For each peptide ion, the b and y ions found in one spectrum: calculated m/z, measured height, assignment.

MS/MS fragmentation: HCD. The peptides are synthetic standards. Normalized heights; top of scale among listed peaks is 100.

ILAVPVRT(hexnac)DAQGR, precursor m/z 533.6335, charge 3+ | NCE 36
175.119 4 y1
227.175 25 b2
232.140 1 y2
298.213 16 b3
431.236 21 y4
546.263 1 y5
601.810 40 y9^2+
651.344 13 y10^2+
686.863 100 y11^2+
743.405 31 y12^2+
850.390 1 y6

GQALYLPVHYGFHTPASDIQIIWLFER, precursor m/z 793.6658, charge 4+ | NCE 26
175.119 9 y1
186.087 18 b2
257.124 16 b3
304.162 4 y2
370.208 5 b4
375.700 4 y5^2+
432.242 9 y6^2+
451.230 30 y3
533.272 2 b5
564.314 32 y4
652.320 4 b18^3+
690.014 2 b19^3+
732.701 7 b20^3+
750.393 84 y5
770.395 4 b21^3+
794.430 100 y13^2+
863.477 46 y6
976.561 26 y7
977.976 28 b18^2+
996.192 5 y25^3+
1034.518 30 b19^2+
1098.547 75 b20^2+
1104.620 9 y8
1155.089 33 b21^2+
1211.631 12 b22^2+
1263.650 4 y21^2+
1584.796 2 b14

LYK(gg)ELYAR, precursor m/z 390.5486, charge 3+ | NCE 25
175.119 12 y1
205.113 8 y3^2+
246.156 31 y2
260.150 5 b3^2+
261.655 1 y4^2+
277.155 15 b2
324.671 2 b4^2+
381.213 3 b5^2+
409.219 100 y3
447.246 21 y6^2+
462.745 3 b6^2+
519.293 6 b3
522.303 37 y4
528.777 19 y7^2+
648.335 12 b4
651.346 31 y5
761.419 5 b5
893.484 2 y6

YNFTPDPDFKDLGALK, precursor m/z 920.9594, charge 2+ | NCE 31
147.113 10 y1
260.197 7 y2
278.114 100 b2
331.234 3 y3
388.255 8 y4
425.182 29 b3
446.269 2 y8^2+
501.340 18 y5
503.782 1 y9^2+
526.230 12 b4
552.308 28 y10^2+
609.822 4 y11^2+
616.366 14 y6
658.348 14 y12^2+
708.872 10 y13^2+
738.309 1 b6
744.461 6 y7
782.406 2 y14^2+
839.428 1 y15^2+
891.530 17 y8
1006.557 3 y9
1103.609 66 y10
1218.636 5 y11
1315.689 54 y12
1340.579 1 b11
1416.737 7 y13
1563.805 3 y14

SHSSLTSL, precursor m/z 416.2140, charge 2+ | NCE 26
110.071 4 H immonium
132.102 100 y1
219.134 78 y2
225.098 26 b2
312.130 11 b3
320.182 4 y3
399.162 10 b4
512.246 21 b5
613.294 26 b6
700.326 23 b7

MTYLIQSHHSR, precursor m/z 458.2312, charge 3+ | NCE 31
175.119 16 y1
200.109 2 y3^2+
233.095 27 b2
262.151 24 y2
268.638 8 y4^2+
312.154 10 y5^2+
376.183 22 y6^2+
396.159 3 b3
399.210 43 y3
432.725 79 y7^2+
489.267 75 y8^2+
536.269 50 y4
570.799 81 y9^2+
621.323 51 y10^2+
622.327 2 b5
623.301 93 y5
751.359 100 y6
864.443 74 y7
977.528 29 y8

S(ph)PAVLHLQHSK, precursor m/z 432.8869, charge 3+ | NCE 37
147.113 71 y1
234.145 66 y2
371.204 51 y3
375.206 100 y6^2+
431.748 32 y7^2+
499.262 33 y4
516.801 18 y9^2+
565.327 11 y10^2+
612.346 84 y5
749.405 61 y6
862.489 33 y7
961.558 9 y8

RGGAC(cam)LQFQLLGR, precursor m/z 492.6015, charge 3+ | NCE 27
175.119 4 y1
229.658 1 y4^2+
232.140 22 y2
251.613 18 b5^2+
293.687 2 y5^2+
308.155 22 b6^2+
342.188 11 b4
345.224 34 y3
367.221 8 y6^2+
372.185 12 b7^2+
431.251 1 y7^2+
445.719 10 b8^2+
458.309 56 y4
502.219 98 b5
509.748 5 b9^2+
566.290 5 b10^2+
586.367 58 y5
615.303 44 b6
733.436 100 y6
743.362 61 b7
861.494 15 y7
890.430 8 b8
1018.489 7 b9

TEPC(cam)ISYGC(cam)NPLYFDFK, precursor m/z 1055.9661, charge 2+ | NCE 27
147.113 2 y1
231.098 4 b2
294.181 11 y2
409.208 8 y3
488.181 3 b4
556.277 15 y4
601.265 4 b5
688.297 2 b6
719.340 11 y5
832.424 1 y6
851.360 2 b7
892.395 2 y14^2+
929.477 13 y7
940.921 100 y15^2+
1043.520 6 y8
1203.550 5 y9
1260.572 24 y10
1423.635 13 y11
1510.667 27 y12
1623.751 8 y13
1783.782 1 y14
1880.835 2 y15

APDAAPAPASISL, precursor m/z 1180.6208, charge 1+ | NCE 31
169.097 15 b2
219.134 4 y2
284.124 23 b3
332.218 1 y3
355.161 43 b4
419.250 2 y4
426.198 42 b5
523.251 25 b6
587.340 100 y6
594.288 48 b7
658.377 5 y7
691.341 5 b8
755.430 75 y8
762.378 11 b9
826.467 12 y9
849.410 9 b10
962.494 12 b11
1049.526 4 b12
1109.584 2 y12